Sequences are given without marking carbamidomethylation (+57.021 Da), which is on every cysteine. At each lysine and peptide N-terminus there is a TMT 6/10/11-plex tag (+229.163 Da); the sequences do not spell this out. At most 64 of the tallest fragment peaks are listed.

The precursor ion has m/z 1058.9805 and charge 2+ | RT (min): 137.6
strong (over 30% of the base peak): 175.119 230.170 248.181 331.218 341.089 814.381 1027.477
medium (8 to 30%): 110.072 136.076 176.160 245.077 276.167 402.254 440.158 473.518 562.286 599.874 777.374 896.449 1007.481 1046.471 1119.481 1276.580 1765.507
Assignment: TACTNFM[Oxidation]MTPY[Phospho]VVTR [0.95]
Theoretical neutral mass: 2115.9396 Da; Precursor error: +3.3 ppm; Cleavages seen: 8 of 14; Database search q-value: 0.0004; Taxon: Mus musculus; Observed mass: 2115.946 Da
Labelled peaks:
immonium Y	136.076
y1	175.119
whole tag	230.170
y2	276.167
b1	331.218
internal-PY[Phospho]	341.089
b2	402.254
internal-PY[Phospho]V	440.158
b3	562.286
b5	777.374
y6	814.381
b7-CH4SO	1007.481
y8	1046.471
y10-CH4SO	1276.580

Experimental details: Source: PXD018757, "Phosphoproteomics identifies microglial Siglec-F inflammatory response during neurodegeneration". The sample was obtained from Mus musculus. Recorded for this sample: method: TMT labelled, phosphopeptide enrichment, LC-MS/MS; extract: phosphotyrosine enrichment. The protein sample was treated with trypsin for digestion. Fragmentation mode: HCD.